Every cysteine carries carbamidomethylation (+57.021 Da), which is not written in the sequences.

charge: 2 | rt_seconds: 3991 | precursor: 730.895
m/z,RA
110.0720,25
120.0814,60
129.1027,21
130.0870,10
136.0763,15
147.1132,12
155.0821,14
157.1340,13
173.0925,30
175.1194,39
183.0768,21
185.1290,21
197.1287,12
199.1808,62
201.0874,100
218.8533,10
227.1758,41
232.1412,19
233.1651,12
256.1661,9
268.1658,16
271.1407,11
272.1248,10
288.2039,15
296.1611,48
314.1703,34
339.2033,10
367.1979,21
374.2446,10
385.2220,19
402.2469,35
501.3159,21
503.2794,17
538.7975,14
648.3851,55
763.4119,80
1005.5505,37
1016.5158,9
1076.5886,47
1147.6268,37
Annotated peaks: {"immonium F": 120.0814, "AL-CO internal": 157.1340, "a2": 173.0925, "y1": 175.1194, "b2-H2O": 183.0768, "AL internal": 185.1290, "b2": 201.0874, "ALA internal": 256.1661, "y2": 288.2039, "b3-H2O": 296.1611, "b3": 314.1703, "b4-H2O": 367.1979, "y3-NH3": 385.2220, "y3": 402.2469, "y4": 501.3159, "y7++": 503.2794, "y8++": 538.7975, "y5": 648.3851, "y6": 763.4119, "y7": 1005.5505, "y8": 1076.5886, "y9": 1147.6268}
Top hit: EALAAK(+114.04)DFVNLR (very high, 99%)
PTMs: a diglycine remnant of ubiquitin on K6
Molecular formula: C64H105N19O20
Theoretical neutral mass: 1459.7783 Da
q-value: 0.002
Protein's organism: Homo sapiens
Stretches of unproven order: E1-A2

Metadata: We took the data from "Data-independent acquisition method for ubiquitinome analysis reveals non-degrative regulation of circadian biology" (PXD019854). organism=Homo sapiens. Experimental condition: strain: U2OS; material: cells; treatment: MG132 (proteasome inhibitor); dose: 10 µM; time: 4 h; medium: DMEM with 10% fetal bovine serum; extract: diGly (K-ε-GG) antibody enrichment; fraction: pool P2. Enzyme: trypsin. Spectra from Q Exactive, fragmentation method HCD.